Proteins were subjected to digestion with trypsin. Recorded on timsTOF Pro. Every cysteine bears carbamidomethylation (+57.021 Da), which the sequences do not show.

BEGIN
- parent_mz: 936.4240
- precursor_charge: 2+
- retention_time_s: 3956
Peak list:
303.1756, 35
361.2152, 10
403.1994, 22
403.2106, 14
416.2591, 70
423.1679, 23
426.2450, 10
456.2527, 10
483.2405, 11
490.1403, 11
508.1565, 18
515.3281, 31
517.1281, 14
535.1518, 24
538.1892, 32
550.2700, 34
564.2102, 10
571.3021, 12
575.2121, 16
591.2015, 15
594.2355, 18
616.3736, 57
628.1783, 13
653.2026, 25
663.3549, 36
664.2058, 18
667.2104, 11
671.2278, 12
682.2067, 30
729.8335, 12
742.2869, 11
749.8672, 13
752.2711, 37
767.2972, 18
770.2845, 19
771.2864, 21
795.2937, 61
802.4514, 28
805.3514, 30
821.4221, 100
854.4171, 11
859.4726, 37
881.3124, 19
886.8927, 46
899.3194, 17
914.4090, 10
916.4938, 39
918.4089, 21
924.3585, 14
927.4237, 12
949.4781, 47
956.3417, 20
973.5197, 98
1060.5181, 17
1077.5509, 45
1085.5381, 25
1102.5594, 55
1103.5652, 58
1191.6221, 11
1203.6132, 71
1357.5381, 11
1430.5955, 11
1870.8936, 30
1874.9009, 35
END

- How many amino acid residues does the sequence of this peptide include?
  A total of 16 residues.

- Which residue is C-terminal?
  Arginine [R].

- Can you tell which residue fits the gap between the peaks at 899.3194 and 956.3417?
  The distance between the peaks is 57.0223, which fits the residue mass of glycine (G), 57.0215.

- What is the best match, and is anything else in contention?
  VYCDMTEGGGWTVLQR
Confidence in the match: 0.99
Other contenders: none close

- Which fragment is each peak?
  303.18: y2 | 416.26: y3 | 423.17: b3 | 515.33: y4 | 538.19: b4 | 616.37: y5 | 742.29: a6 | 752.27: b6-H2O | 770.28: b6 | 802.45: y6 | 805.35: y14^2+ | 859.47: y7 | 881.31: b7-H2O | 886.89: y15^2+ | 899.32: b7 | 916.49: y8 | 927.42: precursor-H2O^2+ | 956.34: b8 | 973.52: y9 | 1085.54: y10-NH3 | 1102.56: y10 | 1103.57: y10 isotope | 1203.61: y11
Apparently also in the isolation window: DSDGCFIQQGTLFNNR (2+, m/z 936.42): 403.20: y3 | 550.27: y4 | 663.35: y5 | 682.21: b6 | 795.29: b7 | 821.42: y7 | 949.48: y8